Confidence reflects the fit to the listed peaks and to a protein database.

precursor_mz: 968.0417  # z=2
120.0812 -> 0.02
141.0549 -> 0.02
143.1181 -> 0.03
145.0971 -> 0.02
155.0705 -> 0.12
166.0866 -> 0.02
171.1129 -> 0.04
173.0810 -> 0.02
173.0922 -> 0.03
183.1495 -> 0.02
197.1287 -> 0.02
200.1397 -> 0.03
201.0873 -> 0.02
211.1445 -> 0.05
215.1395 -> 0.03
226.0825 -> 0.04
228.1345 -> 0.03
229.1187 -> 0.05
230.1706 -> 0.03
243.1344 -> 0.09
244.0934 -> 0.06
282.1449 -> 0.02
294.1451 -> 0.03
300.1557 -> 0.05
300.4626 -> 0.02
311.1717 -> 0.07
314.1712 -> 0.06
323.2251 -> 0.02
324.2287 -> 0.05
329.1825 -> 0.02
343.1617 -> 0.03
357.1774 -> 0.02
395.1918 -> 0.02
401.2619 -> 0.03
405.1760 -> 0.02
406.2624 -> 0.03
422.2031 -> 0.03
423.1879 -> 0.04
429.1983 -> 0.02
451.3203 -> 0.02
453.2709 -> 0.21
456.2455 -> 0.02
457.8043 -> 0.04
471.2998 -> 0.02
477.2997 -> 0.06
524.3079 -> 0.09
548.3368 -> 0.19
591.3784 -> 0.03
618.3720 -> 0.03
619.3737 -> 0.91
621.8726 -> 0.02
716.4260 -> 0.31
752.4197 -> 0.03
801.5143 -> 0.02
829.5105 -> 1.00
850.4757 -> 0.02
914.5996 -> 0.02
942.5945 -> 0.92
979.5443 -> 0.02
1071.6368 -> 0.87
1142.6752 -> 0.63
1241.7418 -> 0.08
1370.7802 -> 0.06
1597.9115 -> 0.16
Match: (+304.21)-TAAAPLIEAVENLTAF (0.99)
Formula: C82[13C]7H144N18[15N]2O27; Monoisotopic mass: 1934.0685 Da; Precursor mass error: +0.2 ppm; Bond coverage: 13 of 15; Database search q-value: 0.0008; Stretches of unproven order: N12-L13, T14-A15
Fragment assignments: 120.0812 -> F immonium; 143.1181 -> internal-AV-CO; 145.0971 -> internal-TA-CO; 166.0866 -> y1; 171.1129 -> internal-AV; 173.0922 -> internal-TA; 183.1495 -> internal-PL-CO; 197.1287 -> internal-LT-H2O; 200.1397 -> internal-NL-CO; 201.0873 -> internal-EA; 211.1445 -> internal-PL; 215.1395 -> internal-LT; 226.0825 -> internal-EN-H2O; 228.1345 -> internal-NL; 229.1187 -> internal-VE; 243.1344 -> internal-IE; 244.0934 -> internal-EN; 282.1449 -> internal-EAV-H2O; 300.1557 -> internal-EAV; 311.1717 -> internal-AAAP; 314.1712 -> internal-IEA; 324.2287 -> internal-PLI; 329.1825 -> internal-NLT; 343.1617 -> internal-VEN; 357.1774 -> internal-ENL; 406.2624 -> b1; 429.1983 -> internal-EAVE; 453.2709 -> internal-PLIE; 456.2455 -> internal-VENL; 477.2997 -> b2; 524.3079 -> internal-PLIEA; 548.3368 -> b3; 591.3784 -> a4; 619.3737 -> b4; 716.4260 -> b5; 801.5143 -> a6; 829.5105 -> b6; 914.5996 -> a7; 942.5945 -> b7; 1071.6368 -> b8; 1142.6752 -> b9; 1241.7418 -> b10; 1370.7802 -> b11; 1597.9115 -> b13

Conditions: organism=Python bivittatus. Conditions of this sample: material: heart ventricle tissue; mixed: pooled feeding timepoints (TMT multiplex). enzyme=trypsin. Recorded on Q Exactive HF-X. Where isotope peaks gave a fragment's charge, it was converted to its singly charged m/z.